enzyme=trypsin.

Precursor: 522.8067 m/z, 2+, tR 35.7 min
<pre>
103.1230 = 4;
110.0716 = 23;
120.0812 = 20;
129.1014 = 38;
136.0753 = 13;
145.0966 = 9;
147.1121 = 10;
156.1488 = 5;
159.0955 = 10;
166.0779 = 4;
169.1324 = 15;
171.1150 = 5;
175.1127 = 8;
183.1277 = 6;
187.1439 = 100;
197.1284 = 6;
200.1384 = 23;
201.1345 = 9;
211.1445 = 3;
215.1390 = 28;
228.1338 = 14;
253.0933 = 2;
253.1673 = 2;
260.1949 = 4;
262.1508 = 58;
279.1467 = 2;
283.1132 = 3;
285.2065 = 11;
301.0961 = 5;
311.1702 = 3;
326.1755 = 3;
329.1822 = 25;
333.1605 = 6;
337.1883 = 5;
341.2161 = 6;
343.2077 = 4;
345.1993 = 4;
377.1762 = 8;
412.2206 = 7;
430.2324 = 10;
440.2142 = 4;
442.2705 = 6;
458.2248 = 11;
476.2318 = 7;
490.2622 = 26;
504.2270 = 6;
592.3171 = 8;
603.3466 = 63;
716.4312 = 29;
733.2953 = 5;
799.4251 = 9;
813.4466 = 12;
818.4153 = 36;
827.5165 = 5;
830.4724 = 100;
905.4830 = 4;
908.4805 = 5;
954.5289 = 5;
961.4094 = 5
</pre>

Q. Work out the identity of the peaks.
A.
- y2+ +SR, 262.1508
- y3+ +D, 377.1762
- y4+ +I, 490.2622
- y5+ +I, 603.3466
- y6+ +I, 716.4312
- y7+ +N, 830.4724
- b2+ +TL, 215.1390
- b3+ +N, 329.1822
- b4+ +I, 442.2705
- y7-NH3+, 813.4466
- b2-H2O+, 197.1284
- b3-H2O+, 311.1702
- a2+, 187.1439
- internal LN-CO, 200.1384
- internal LN, 228.1338
- internal LNI, 341.2161

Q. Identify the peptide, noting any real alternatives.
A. TLNIIIDSR (prob. 0.99)

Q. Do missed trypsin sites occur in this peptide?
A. The peptide contains none.